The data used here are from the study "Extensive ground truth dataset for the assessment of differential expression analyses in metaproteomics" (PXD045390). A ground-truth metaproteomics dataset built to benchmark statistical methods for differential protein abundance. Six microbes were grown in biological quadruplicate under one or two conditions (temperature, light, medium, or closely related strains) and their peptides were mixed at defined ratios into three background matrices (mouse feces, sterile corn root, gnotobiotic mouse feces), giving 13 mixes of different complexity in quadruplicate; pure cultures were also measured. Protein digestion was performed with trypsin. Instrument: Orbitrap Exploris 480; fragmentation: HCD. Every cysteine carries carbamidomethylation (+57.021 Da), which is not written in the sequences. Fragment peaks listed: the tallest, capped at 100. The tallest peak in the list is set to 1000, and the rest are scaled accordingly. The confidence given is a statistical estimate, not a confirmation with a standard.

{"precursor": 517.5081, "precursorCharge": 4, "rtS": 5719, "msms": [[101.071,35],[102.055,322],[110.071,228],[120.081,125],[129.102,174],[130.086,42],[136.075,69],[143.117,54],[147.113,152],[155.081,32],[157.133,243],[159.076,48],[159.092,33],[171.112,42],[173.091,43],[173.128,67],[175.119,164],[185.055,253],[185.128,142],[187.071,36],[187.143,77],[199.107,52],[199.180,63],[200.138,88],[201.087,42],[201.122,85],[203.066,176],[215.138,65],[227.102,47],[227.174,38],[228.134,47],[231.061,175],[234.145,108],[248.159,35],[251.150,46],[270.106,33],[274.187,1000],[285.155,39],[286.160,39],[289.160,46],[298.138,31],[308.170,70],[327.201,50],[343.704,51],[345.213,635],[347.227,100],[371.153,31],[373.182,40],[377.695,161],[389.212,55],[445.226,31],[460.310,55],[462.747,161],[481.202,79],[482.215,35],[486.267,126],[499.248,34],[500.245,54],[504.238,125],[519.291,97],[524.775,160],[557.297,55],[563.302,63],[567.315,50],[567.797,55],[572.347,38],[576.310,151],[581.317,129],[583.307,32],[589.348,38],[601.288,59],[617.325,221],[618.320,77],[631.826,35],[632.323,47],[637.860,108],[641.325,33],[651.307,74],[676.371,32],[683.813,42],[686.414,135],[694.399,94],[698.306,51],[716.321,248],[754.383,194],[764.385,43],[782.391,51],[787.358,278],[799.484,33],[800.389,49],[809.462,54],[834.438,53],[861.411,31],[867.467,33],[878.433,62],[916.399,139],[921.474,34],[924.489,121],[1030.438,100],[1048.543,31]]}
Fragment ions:
y1: 175.119
y2: 274.187
y3: 389.212
y4: 504.238
y5: 617.325
y6: 754.383
y6^2: 377.695
y7: 867.467
y8: 924.489
y8^2: 462.747
y9^2: 519.291
y10^2: 576.310
b2: 231.061
b4: 500.245
b5: 601.288
b6: 716.321
b7: 787.358
b8: 916.399
b9: 1030.438
b14^2: 782.391
y10-NH3^2: 567.797
y11-H2O^2: 631.826
y11-NH3^2: 632.323
b6-H2O: 698.306
a2: 203.066
internal LG-CO: 143.117
internal DA-CO: 159.076
internal LG: 171.112
internal AE-CO: 173.091
internal DA: 187.071
internal NL-CO: 200.138
internal AE: 201.087
internal NL: 228.134
internal LH: 251.150
internal NLG: 285.155
internal GLH: 308.170
internal RTD: 373.182
internal HIDD: 481.202
internal DLRT: 486.267
Imm-E: 102.055
Imm-H: 110.071
What it could be: {"DDLRTDAENLGLHIDDVR": 0.99}
Formula: C85H139N27O33 | Theoretical neutral mass: 2066.0029 Da | Precursor mass error: +0.2 ppm | Cleavages seen: 15 of 17 | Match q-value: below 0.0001 | Residues the ladder does not order: L3-R4